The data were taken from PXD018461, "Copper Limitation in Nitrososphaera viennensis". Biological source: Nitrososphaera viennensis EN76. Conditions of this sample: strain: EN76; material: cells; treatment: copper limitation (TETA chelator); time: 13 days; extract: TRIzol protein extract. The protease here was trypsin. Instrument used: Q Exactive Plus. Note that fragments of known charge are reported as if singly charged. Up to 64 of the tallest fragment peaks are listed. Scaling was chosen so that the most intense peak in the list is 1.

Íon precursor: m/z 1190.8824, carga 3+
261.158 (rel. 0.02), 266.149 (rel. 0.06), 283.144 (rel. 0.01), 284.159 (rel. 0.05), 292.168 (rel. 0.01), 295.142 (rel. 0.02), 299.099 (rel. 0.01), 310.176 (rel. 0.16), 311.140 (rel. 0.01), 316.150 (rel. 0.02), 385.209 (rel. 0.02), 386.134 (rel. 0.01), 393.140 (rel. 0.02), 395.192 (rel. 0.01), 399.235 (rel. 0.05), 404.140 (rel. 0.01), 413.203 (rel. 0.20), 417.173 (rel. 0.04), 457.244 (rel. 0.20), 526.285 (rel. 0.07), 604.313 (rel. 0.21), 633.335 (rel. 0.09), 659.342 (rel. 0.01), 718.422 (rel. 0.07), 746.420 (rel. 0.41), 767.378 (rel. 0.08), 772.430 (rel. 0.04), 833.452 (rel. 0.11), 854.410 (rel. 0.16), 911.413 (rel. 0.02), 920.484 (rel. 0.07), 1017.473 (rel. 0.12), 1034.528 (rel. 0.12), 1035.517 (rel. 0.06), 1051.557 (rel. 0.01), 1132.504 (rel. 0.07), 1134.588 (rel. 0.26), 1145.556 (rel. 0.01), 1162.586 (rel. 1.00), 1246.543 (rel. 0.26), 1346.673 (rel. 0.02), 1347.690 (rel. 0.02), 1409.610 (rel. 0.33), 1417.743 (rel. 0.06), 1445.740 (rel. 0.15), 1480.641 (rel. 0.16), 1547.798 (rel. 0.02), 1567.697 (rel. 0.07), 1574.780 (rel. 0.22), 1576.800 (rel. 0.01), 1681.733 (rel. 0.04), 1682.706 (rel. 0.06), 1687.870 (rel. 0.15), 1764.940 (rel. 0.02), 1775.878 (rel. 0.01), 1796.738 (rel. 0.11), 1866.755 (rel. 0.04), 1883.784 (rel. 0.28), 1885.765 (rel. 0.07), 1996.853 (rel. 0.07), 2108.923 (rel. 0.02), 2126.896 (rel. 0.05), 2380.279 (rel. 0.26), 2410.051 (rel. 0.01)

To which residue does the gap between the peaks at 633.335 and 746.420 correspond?
Between the peaks lies a gap of 113.085, matching leucine or isoleucine (L/I), for which the residue mass is 113.084.

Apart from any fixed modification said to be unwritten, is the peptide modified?
None.

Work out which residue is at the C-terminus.
Lysine, written K.

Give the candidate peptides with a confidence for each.
1. RLESFISSNQPSVEISDNSAYNDYSYFFYK [99%]

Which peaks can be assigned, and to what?
310.176 → y2
457.244 → y3
604.313 → y4
767.378 → y5
854.410 → y6
1017.473 → y7
1132.504 → y8
1246.543 → y9
1409.610 → y10
1480.641 → y11
1681.733 → y13
1796.738 → y14
1883.784 → y15
1996.853 → y16
399.235 → b3
633.335 → b5
746.420 → b6
833.452 → b7
920.484 → b8
1034.528 → b9
1162.586 → b10
1346.673 → b12
1445.740 → b13
1574.780 → b14
1687.870 → b15
292.168 → y2-H2O
1866.755 → y15-NH3
1145.556 → b10-NH3
718.422 → a6
1134.588 → a10
1417.743 → a13
261.158 → int. FI
266.149 → int. PSV-H2O
283.144 → int. YF-CO
284.159 → int. PSV
295.142 → int. FF
311.140 → int. YF
316.150 → int. SVE
393.140 → int. YND
404.140 → int. SDNS
413.203 → int. PSVE
417.173 → int. SSNQ
526.285 → int. PSVEI

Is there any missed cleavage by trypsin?
No cut occurred after R1, so the count is 1.